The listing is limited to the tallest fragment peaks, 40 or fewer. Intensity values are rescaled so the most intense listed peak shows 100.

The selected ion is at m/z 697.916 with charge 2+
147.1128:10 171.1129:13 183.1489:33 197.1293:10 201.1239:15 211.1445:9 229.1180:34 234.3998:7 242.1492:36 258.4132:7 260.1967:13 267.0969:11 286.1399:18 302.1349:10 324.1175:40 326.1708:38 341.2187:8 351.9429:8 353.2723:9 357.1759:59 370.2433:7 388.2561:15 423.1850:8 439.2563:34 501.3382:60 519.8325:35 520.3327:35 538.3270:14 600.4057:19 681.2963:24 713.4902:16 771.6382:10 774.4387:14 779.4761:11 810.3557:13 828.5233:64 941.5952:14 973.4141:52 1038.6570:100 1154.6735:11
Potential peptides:
1) AGLDPIDLVIQLK (confidence 99%)
Formula: C64H111N15O19
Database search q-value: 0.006
Observed mass: 1393.817 Da
Termini: one end was not made by the enzyme
Stretches of unproven order: A1-L3
Peak assignments: 147.1128 -> y1 +K, 260.1967 -> y2 +L, 388.2561 -> y3 +Q, 501.3382 -> y4 +I, 600.4057 -> y5 +V, 713.4902 -> y6 +L, 828.5233 -> y7 +D, 941.5952 -> y8 +I, 1038.6570 -> y9 +P, 519.8325 -> y9²⁺, 242.1492 -> b3 +AGL, 357.1759 -> b4 +D, 370.2433 -> y3-H2O, 171.1129 -> int(GL), 183.1489 -> int(PI-CO), 201.1239 -> int(LD-CO), 211.1445 -> int(PI), 229.1180 -> int(LD), 286.1399 -> int(GLD), 326.1708 -> int(LDP), 341.2187 -> int(VIQ), 439.2563 -> int(LDPI), 520.3327 -> y9²⁺ isotope

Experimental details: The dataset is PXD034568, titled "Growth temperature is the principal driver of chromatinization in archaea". Experimental condition: organism: Methanomassiliicoccus luminyensis; strain: DSM 25720; material: cells; extract: whole cell extract; time: 10 days growth. Protein digestion was performed with trypsin. Instrument = Q Exactive; fragmentation = HCD.